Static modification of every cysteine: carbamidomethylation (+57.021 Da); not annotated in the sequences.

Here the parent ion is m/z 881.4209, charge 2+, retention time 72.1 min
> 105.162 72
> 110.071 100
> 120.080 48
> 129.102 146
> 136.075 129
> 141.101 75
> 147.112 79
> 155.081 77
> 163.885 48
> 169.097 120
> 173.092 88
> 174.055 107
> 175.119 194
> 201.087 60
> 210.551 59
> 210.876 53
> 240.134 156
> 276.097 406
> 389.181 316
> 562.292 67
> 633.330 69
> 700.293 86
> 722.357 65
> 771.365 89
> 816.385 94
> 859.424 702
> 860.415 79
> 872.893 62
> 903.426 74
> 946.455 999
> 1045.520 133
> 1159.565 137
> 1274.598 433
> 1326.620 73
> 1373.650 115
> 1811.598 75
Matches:
1) GW(diox)LVDNVSPEASAQTR, probability 90%
PTMs: dioxidation on W2
Chemical formula: C74H116N22O28
Theoretical neutral mass: 1760.8329 Da
Precursor mass error: -3.2 ppm
Cleavages seen: 10 of 15
Source protein: Triosephosphate isomerase (AXG93_1154s1870, A0A176WT02)
Protein's organism: Marchantia polymorpha
Measured neutral mass: 1760.827 Da
Assigned peaks:
| m/z | ion |
|---|---|
| 175.119 | y1 |
| 562.292 | y5 |
| 633.330 | y6 |
| 859.424 | y8 |
| 946.455 | y9 |
| 1045.520 | y10 |
| 1159.565 | y11 |
| 1274.598 | y12 |
| 1373.650 | y13 |
| 276.097 | b2 |
| 389.181 | b3 |
| 816.385 | b7 |
| 903.426 | b8 |
| 700.293 | b6-17 |
| 173.092 | int(EA-28) |
| 201.087 | int(EA) |

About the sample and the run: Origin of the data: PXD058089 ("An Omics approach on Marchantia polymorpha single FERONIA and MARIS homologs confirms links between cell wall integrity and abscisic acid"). The specimen is from Marchantia polymorpha. The sample: run type: fraction series; material: thallus with rhizoids; pooled conditions: Tak-1, Tak-2, Mpfer-1, Mpmri-1; extract: strong cation exchange fractionation; fraction: SCX fraction 8. The protease used was trypsin. Mass spectrometer Q Exactive Plus, fragmentation HCD.